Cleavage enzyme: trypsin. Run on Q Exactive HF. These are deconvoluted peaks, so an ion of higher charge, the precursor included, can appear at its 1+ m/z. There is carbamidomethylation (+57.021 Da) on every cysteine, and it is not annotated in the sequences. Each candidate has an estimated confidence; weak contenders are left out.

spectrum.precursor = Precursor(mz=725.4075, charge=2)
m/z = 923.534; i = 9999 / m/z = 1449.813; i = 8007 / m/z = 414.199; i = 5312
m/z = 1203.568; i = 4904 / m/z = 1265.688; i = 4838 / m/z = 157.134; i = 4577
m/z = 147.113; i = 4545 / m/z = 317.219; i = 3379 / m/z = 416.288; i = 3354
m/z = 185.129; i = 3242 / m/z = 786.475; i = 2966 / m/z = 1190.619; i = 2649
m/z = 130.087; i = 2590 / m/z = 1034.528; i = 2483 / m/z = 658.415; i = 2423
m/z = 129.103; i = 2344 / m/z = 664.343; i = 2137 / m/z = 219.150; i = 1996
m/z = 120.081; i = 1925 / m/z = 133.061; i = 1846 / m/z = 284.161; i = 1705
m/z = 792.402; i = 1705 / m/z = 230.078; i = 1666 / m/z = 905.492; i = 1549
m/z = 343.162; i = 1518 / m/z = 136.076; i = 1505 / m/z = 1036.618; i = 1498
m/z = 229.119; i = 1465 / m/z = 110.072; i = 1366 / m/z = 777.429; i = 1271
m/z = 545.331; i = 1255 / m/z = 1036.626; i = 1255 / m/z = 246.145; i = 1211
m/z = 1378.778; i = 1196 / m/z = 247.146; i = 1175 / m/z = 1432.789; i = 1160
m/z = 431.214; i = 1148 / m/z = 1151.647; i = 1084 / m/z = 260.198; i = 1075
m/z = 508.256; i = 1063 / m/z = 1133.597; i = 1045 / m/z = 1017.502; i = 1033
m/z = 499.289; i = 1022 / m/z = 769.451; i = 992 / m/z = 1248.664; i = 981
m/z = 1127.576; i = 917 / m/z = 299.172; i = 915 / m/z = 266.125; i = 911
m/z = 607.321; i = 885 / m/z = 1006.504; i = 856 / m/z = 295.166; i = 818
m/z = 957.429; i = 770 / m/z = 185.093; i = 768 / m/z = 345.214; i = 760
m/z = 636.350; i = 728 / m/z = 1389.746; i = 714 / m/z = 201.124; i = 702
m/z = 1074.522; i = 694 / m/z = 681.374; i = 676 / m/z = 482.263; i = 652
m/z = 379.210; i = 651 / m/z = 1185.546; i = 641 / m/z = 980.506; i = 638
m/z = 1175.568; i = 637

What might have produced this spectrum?
* ALNDIHQLEVGIK: 0.99

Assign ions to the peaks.
y1+ +K (147.113) | y2+ +I (260.198) | y3+ +G (317.219) | y4+ +V (416.288) | y5+ +E (545.331) | y6+ +L (658.415) | y7+ +Q (786.475) | y8+ +H (923.534) | y9+ +I (1036.618) | y10+ +D (1151.647) | y11+ +N (1265.688) | y12+ +L (1378.778) | b2+ +AL (185.129) | b3+ +N (299.172) | b4+ +D (414.199) | b6+ +IH (664.343) | b7+ +Q (792.402) | b8+ +L (905.492) | b9+ +E (1034.528) | b10+ +V (1133.597) | b11+ +G (1190.619) | y1-H2O+ (129.103) | y1-NH3+ (130.087) | y7-NH3+ (769.451) | y11-NH3+ (1248.664) | y12-NH3++ (681.374) | b9-NH3+ (1017.502) | a2+ (157.134) | a6+ (636.350) | precursor+ (1449.813) | int DI-CO (201.124) | int DI (229.119) | int ND (230.078) | int HQ (266.125) | int LND (343.162) | int IHQ (379.210) | int HQLE (508.256) | imm(H) (110.072)

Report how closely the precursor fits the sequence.
Error +1.2 ppm vs. calculated m/z 725.4066.

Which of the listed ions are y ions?
y1, y2, y3, y4, y5, y6, y7, y8, y9, y10, y11 and y12.